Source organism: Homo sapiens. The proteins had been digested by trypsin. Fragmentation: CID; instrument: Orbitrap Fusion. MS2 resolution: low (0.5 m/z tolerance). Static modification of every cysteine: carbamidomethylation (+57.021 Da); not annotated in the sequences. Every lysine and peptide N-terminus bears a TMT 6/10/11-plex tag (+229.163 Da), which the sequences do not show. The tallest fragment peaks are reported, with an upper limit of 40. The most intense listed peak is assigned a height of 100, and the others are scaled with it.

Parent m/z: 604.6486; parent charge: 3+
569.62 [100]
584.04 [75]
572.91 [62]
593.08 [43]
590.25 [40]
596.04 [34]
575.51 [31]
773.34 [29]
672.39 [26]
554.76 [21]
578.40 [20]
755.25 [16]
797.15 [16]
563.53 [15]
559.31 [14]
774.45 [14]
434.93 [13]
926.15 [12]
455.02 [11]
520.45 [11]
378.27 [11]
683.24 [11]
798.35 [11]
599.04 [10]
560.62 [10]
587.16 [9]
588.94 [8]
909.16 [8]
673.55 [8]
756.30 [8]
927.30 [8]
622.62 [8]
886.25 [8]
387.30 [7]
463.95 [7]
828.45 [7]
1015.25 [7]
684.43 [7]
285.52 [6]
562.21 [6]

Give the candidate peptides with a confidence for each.
#1 DTLLTIENNPCHR (confidence 0.99)

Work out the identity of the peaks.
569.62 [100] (unassigned)
584.04 [75] (unassigned)
572.91 [62] (unassigned)
593.08 [43] (unassigned)
590.25 [40] (unassigned)
596.04 [34] (unassigned)
575.51 [31] (unassigned)
773.34 [29] (b5)
672.39 [26] (b4)
554.76 [21] (unassigned)
578.40 [20] (unassigned)
755.25 [16] (b5-H2O)
797.15 [16] (y6)
563.53 [15] (unassigned)
559.31 [14] (b3)
774.45 [14] (b5 M+1)
434.93 [13] (b6-H2O++)
926.15 [12] (y7)
455.02 [11] (unassigned)
520.45 [11] (y8++)
378.27 [11] (unassigned)
683.24 [11] (y5)
798.35 [11] (unassigned)
599.04 [10] (unassigned)
560.62 [10] (unassigned)
587.16 [9] (unassigned)
588.94 [8] (unassigned)
909.16 [8] (unassigned)
673.55 [8] (b4 M+1)
756.30 [8] (b5-H2O M+1)
927.30 [8] (y7 M+1)
622.62 [8] (b9++)
886.25 [8] (b6)
387.30 [7] (b5++)
463.95 [7] (y7++)
828.45 [7] (unassigned)
1015.25 [7] (unassigned)
684.43 [7] (unassigned)
285.52 [6] (y4++)
562.21 [6] (unassigned)

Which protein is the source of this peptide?
Serine/threonine-protein kinase WNK3 (WNK3, Q9BYP7), residues 917 to 929.